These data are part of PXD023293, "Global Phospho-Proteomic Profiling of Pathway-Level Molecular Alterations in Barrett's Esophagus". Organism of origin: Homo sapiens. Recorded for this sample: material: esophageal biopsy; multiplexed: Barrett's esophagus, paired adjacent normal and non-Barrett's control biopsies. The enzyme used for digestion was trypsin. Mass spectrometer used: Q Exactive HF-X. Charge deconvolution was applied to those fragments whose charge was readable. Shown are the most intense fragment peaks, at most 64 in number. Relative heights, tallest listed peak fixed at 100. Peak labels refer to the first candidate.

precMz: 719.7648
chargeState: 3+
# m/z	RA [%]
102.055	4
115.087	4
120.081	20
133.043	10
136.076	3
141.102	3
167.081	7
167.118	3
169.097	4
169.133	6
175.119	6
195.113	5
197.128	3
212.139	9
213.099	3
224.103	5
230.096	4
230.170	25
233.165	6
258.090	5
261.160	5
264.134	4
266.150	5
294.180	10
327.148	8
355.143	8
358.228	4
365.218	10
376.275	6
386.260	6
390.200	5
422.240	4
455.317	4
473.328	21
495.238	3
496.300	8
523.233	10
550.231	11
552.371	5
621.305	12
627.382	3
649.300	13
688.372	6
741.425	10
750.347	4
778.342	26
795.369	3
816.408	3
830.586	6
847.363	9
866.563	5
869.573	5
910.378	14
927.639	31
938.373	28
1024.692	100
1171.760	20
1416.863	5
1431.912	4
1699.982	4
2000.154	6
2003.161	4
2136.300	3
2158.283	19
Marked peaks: y1 = 175.12 | y5++ = 294.18 | y7 = 741.43 | b1 = 358.23 | b8 = 1416.86 | b11 = 1699.98 | imm E = 102.06 | imm F = 120.08 | intact tag = 230.17
Putative peptide: (tmt)-QVFNLLK(tmt)DGPEIGLR (90%)
Modified residues: a TMT 6/10/11-plex tag on the N-terminus and a TMT 6/10/11-plex tag on K7; Precursor mass error: +0.1 ppm; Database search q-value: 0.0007; Precursor neutral mass: 2156.273 Da; Order taken from the database: V2-D8, G9-P10, I12-L14